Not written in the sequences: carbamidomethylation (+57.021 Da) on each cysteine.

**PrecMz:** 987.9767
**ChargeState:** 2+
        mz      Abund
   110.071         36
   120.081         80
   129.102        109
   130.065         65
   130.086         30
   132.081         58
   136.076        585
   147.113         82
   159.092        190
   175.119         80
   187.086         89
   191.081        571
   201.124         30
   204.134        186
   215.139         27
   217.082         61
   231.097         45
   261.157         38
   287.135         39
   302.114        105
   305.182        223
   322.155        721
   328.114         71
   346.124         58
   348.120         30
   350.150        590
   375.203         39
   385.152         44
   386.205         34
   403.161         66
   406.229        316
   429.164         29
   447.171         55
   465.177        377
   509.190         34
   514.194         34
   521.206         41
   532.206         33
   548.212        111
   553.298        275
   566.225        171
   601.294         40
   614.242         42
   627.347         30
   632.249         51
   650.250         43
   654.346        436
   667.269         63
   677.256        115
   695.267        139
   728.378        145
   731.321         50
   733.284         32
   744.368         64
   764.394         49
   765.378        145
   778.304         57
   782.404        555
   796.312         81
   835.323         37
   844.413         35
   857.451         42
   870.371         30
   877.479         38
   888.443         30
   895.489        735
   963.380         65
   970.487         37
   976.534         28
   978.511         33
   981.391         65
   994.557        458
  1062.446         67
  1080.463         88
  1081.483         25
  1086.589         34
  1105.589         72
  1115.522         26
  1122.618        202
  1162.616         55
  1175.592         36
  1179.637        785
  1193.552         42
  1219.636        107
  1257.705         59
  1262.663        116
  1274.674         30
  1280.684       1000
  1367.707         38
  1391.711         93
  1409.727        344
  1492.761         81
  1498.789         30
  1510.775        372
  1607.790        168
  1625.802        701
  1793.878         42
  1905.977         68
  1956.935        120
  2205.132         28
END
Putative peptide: YWDTETGQVIQTFTTGK
Match probability: 0.99
Competing matches: -
Modifications: none | Error: +0.9 ppm | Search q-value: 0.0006 | Stretches of unproven order: Y1-W2
Peak assignments:
- 147.113: y1
- 204.134: y2
- 305.182: y3
- 406.229: y4
- 553.298: y5
- 654.346: y6
- 782.404: y7
- 895.489: y8
- 994.557: y9
- 1122.618: y10
- 1179.637: y11
- 1280.684: y12
- 1409.727: y13
- 1510.775: y14
- 1625.802: y15
- 350.150: b2
- 465.177: b3
- 566.225: b4
- 695.267: b5
- 796.312: b6
- 981.391: b8
- 1080.463: b9
- 1193.552: b10
- 129.102: y1-H2O
- 130.086: y1-NH3
- 764.394: y7-H2O
- 765.378: y7-NH3
- 877.479: y8-H2O
- 1105.589: y10-NH3
- 1162.616: y11-NH3
- 1262.663: y12-H2O
- 1391.711: y13-H2O
- 1492.761: y14-H2O
- 1607.790: y15-H2O
- 1793.878: y16-H2O
- 447.171: b3-H2O
- 548.212: b4-H2O
- 677.256: b5-H2O
- 778.304: b6-H2O
- 835.323: b7-H2O
- 963.380: b8-H2O
- 1062.446: b9-H2O
- 322.155: a2
- 667.269: a5
- 217.082: int. DT
- 231.097: int. TE
- 287.135: int. TGQ
- 302.114: int. WD
- 328.114: int. DTE-H2O
- 346.124: int. DTE
- 385.152: int. WDT-H2O
- 386.205: int. TGQV
- 403.161: int. WDT
- 532.206: int. WDTE
- 120.081: imm F
- 136.076: imm Y
- 159.092: imm W

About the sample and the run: The sample comes from Nicotiana benthamiana. Experimental condition: material: leaf nuclear fractions and isolated Cajal bodies; extract: fluorescence-activated sorted nuclei and particles, crosslink reversed; method: label-free, Orbitrap Exploris 480, top20 HCD; pooled peak list. The sample was digested using trypsin. Fragments with a clear isotope pattern were recalculated as singly charged ions.